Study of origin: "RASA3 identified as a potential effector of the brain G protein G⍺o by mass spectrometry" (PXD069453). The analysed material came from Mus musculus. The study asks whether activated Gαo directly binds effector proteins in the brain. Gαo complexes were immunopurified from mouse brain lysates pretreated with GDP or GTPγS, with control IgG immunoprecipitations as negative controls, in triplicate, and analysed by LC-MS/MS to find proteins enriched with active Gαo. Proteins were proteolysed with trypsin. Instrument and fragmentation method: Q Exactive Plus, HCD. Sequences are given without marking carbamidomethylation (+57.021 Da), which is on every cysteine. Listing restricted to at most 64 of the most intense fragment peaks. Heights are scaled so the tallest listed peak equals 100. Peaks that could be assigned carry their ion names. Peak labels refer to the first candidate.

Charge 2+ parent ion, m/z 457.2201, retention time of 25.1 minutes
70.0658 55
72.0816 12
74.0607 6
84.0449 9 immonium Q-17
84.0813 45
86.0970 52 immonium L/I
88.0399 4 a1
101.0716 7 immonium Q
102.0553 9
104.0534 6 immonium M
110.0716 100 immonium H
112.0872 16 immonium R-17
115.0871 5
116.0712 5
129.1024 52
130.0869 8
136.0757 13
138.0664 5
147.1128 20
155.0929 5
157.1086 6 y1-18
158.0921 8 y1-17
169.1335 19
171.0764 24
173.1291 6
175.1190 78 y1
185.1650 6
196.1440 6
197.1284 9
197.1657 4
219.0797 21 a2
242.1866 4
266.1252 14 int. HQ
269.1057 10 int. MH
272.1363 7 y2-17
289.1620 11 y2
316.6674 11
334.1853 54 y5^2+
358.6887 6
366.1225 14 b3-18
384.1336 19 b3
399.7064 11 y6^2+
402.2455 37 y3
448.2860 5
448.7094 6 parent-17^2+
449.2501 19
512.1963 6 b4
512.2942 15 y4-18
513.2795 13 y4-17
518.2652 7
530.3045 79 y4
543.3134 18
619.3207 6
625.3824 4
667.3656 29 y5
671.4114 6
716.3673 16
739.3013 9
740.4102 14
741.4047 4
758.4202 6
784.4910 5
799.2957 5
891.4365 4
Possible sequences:
1. DMHQINR (0.99)
Modifications: none
Molecular formula: C36H60N14O12S
Precursor mass error: +2.3 ppm
Explained intensity: 58%
Backbone bonds with an ion: 6 of 6
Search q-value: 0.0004
Protein: Sorbin and SH3 domain-containing protein 1 (Sorbs1, Q62417)
Taxon: Mus musculus
Order taken from the database: none